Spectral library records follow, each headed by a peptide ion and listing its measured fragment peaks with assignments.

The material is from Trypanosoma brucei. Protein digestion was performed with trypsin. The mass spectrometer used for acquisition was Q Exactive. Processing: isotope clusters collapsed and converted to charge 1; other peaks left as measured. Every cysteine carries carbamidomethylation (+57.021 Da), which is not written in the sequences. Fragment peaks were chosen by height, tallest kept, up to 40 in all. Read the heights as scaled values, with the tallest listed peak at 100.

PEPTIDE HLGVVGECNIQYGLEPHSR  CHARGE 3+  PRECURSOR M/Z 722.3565
101.072;13 imm. Q
102.056;10 imm. E
110.072;31 imm. H
120.081;12
129.103;41
133.044;13 imm. C(cam)
136.076;47 imm. Y
147.113;16
175.120;21 y1
223.156;14 a2
240.135;12
248.635;10 y4++
249.160;9
251.151;22 b2
262.153;8 y2
275.081;10 int(CN)
310.160;11
407.241;20 b4
496.264;72 y4
506.312;33 b5
540.274;9 b10++
560.281;16
577.313;8
625.306;18 y5
692.372;36 b7
738.388;11 y6
795.414;75 y7
822.404;10
839.469;11
852.397;16 b8
860.476;8
958.476;100 y8
966.447;73 b9
1068.518;10 y9-H2O
1069.512;24 y9-NH3
1079.531;25 b10
1086.539;61 y9
1207.591;8 b11
1425.773;11
1903.040;22
Certainty: 99%

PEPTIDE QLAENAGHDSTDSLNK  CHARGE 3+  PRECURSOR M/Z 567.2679
102.056;17 imm. E
104.053;39
110.072;43 imm. H
129.103;71 y1-H2O
130.087;19 y1-NH3
147.113;34 y1
149.074;19
196.145;28
197.129;64
201.087;24 int(AE)
214.155;41 a2
224.139;16 b2-H2O
226.118;30
244.129;16 y2-NH3
260.107;27
261.156;49 y2
335.150;34
461.271;40 y4
537.252;34 y10++
578.237;27
666.320;22 b7-H2O
691.319;29
762.357;20
764.380;24 y7
876.400;74
879.408;44 y8
918.409;28 b9-H2O
1016.467;37 y9
1073.488;16 y10
1144.521;24 y11
1221.512;40 b12-H2O
1241.544;17 y12-NH3
1258.566;56 y12
1290.533;45
1308.545;32 b13-H2O
1369.595;41 y13-H2O
1388.603;20
1458.646;63 y14
1663.754;19
1681.781;100
Certainty: 99%

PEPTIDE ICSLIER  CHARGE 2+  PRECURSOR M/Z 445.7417
120.081;3
129.102;5
131.118;9
133.043;2 imm. C(cam)
136.076;3
143.118;2
147.113;2
149.045;7
157.134;3
167.056;17
173.093;2
173.129;11
175.119;10 y1
183.113;2
201.123;4
223.064;2
225.043;5
246.129;3 a2
257.095;2
258.145;2
274.122;3 b2
304.161;2 y2
324.986;2
341.017;10
342.997;6
359.028;100
361.155;2 b3
400.219;1 y3-NH3
417.246;4 y3
429.088;3
530.330;5 y4
533.306;5
559.300;2
617.362;34 y5
619.339;2
689.392;11
759.381;2 y6-H2O
760.370;2 y6-NH3
777.392;28 y6
789.434;3
Certainty: 99%

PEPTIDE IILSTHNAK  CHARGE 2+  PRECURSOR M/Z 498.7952
101.071;9
102.056;5
110.072;8 imm. H
129.066;4
129.103;11 y1-H2O
141.102;17
147.113;8 y1
169.097;12
175.120;4
199.181;87 a2
227.103;4
227.176;31 b2
332.193;8 y3
362.204;12
424.185;4
439.230;4 int(LSTH)
454.259;6
469.251;9 y4
470.294;14
480.274;3
482.224;6
491.245;5
511.226;6
540.229;3
553.279;7 y5-NH3
570.297;14 y5
588.299;65
611.266;6
624.313;8
628.295;7
657.331;43 y6
711.332;4
721.330;4
739.328;25
752.404;6 y7-H2O
753.394;8 y7-NH3
756.388;18
770.416;100 y7
883.504;12 y8
995.567;18
Certainty: 99%